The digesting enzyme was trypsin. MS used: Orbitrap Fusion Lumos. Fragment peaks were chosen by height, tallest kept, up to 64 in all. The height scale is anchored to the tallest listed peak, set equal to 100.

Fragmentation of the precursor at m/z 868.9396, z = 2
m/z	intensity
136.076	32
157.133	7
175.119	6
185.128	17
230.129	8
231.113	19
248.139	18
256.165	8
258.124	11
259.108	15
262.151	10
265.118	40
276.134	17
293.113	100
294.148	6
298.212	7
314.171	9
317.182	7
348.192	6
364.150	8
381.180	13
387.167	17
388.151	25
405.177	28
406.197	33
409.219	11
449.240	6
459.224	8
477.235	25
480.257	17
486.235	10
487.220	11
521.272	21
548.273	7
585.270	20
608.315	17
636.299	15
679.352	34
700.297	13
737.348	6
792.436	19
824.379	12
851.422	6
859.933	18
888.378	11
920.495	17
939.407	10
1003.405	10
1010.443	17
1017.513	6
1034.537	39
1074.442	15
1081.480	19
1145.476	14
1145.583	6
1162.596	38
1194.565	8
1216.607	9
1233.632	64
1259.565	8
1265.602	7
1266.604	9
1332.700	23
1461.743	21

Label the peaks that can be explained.
175.119 y1 +R
262.151 y2 +S
409.219 y3 +F
480.257 y4 +A
608.315 y5 +Q
679.352 y6 +A
792.436 y7 +L
920.495 y8 +Q
1034.537 y9 +N
1162.596 y10 +Q
1233.632 y11 +A
1332.700 y12 +V
1461.743 y13 +E
276.134 b2 +QF
405.177 b3 +E
1017.513 y9-17
1216.607 y11-17
258.124 b2-18
259.108 b2-17
387.167 b3-18
388.151 b3-17
486.235 b4-18
487.220 b4-17
248.139 a2
859.933 parent-18^2
157.133 internal LA-28
185.128 internal LA

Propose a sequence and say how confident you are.
QFEVAQNQLAQAFSR (firm, 99%)

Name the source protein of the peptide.
LemA family protein (CTM50_06240, A0A2D3NB85), residues 97 to 111 (shared; other genes: 2).